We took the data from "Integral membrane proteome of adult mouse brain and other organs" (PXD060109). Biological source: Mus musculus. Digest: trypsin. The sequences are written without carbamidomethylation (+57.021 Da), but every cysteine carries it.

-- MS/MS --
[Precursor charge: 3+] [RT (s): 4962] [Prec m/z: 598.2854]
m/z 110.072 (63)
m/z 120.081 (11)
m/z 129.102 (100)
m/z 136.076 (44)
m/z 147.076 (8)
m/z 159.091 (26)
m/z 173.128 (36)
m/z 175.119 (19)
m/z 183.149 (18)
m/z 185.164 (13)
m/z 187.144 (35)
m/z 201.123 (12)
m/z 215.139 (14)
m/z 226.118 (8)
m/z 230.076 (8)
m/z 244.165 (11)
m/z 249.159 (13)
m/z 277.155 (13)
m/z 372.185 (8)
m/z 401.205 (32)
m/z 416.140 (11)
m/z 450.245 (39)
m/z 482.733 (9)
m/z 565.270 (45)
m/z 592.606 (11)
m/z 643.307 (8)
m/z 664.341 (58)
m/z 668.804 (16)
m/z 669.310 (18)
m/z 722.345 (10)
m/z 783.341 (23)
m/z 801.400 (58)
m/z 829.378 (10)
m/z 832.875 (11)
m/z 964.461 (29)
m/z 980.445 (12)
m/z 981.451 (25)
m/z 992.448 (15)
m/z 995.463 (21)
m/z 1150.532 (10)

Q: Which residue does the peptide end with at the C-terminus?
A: R, arginine.

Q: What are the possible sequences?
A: KVNDGEWYHVDFQR
Match probability: 0.99

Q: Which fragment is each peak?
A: 110.072 (imm(H)), 120.081 (imm(F)), 136.076 (imm(Y)), 159.091 (imm(W)), 175.119 (y1), 230.076 (ND internal), 401.205 (y6^2+), 416.140 (NDGE internal), 450.245 (y3), 482.733 (y7^2+), 565.270 (y4), 592.606 (parent-17^3+), 643.307 (b6), 664.341 (y5), 668.804 (y10^2+), 669.310 (y10^2+ M+1), 783.341 (y12^2+), 801.400 (y6), 829.378 (b7), 832.875 (y13^2+), 964.461 (y7), 992.448 (b8), 1150.532 (y8)